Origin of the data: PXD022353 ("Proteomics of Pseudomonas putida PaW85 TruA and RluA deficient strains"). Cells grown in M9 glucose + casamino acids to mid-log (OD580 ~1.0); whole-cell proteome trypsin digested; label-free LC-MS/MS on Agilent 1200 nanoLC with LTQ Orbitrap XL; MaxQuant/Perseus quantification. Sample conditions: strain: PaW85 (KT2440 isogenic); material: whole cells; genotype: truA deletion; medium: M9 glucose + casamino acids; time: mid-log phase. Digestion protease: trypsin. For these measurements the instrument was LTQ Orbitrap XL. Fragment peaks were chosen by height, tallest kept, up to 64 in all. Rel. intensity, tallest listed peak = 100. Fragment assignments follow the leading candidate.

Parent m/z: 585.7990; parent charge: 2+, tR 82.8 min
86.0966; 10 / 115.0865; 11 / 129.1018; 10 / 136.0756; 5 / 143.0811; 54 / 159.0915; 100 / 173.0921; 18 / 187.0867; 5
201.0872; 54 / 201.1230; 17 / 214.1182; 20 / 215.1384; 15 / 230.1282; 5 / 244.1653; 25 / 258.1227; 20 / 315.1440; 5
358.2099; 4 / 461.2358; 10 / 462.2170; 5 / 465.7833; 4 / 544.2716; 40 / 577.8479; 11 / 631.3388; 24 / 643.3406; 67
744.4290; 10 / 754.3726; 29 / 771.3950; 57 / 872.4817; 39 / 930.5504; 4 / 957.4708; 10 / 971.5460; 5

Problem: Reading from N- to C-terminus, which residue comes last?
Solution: K (lysine).

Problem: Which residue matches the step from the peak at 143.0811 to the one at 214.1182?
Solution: The separation is 71.0371, consistent with alanine (A) at residue mass 71.0371.

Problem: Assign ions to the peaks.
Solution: 115.09 is a2, 129.10 is y1-H2O, 143.08 is b2, 159.09 is imm. W, 214.12 is b3, 230.13 is internal AW-CO, 244.17 is y2, 258.12 is internal AW, 315.14 is internal WQ, 358.21 is y3, 544.27 is y5, 643.34 is y6, 754.37 is y7-NH3, 771.40 is y7, 957.47 is y8

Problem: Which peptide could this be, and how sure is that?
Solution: AAAWQVADNPK, probability 0.99

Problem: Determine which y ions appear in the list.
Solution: y2, y3, y5, y6, y7 and y8.

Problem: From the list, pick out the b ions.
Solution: b2 and b3.

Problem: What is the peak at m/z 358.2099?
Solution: The signal at m/z 358.2099 corresponds to y3, namely the last 3 residues (NPK), charge 1+.